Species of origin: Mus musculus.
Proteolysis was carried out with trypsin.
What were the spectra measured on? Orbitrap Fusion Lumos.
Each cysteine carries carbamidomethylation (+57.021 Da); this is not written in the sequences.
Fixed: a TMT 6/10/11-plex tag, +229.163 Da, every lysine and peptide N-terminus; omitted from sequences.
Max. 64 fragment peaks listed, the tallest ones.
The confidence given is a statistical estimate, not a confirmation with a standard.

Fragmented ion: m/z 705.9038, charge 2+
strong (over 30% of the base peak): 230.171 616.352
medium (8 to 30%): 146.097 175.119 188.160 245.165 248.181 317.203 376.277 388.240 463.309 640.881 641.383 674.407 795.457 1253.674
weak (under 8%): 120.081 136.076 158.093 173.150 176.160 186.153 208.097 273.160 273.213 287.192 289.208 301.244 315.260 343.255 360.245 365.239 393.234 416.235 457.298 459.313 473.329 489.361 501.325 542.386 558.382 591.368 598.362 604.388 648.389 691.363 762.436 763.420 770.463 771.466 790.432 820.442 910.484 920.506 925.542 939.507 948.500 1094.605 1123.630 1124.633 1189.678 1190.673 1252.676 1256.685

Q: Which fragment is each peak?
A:
immonium F	120.081
tag ion	230.171
a1	289.208
b1	317.203
a2	360.245
y1	376.277
b2	388.240
y2	463.309
a3	473.329
b3	501.325
y3	591.368
b4	616.352
y4	648.389
b5	763.420
y5	795.457
b6	820.442
y6	910.484
a7	920.506
b7	948.500
y8	1094.605

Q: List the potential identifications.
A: SALDFGQSK
Probability correct: 99%

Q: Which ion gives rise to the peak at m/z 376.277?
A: mz=376.277; ion=y1; description=the last residue (K), charge 1+

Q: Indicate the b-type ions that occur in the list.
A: b1, b2, b3, b4, b5, b6 and b7.

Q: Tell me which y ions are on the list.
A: y1, y2, y3, y4, y5, y6 and y8.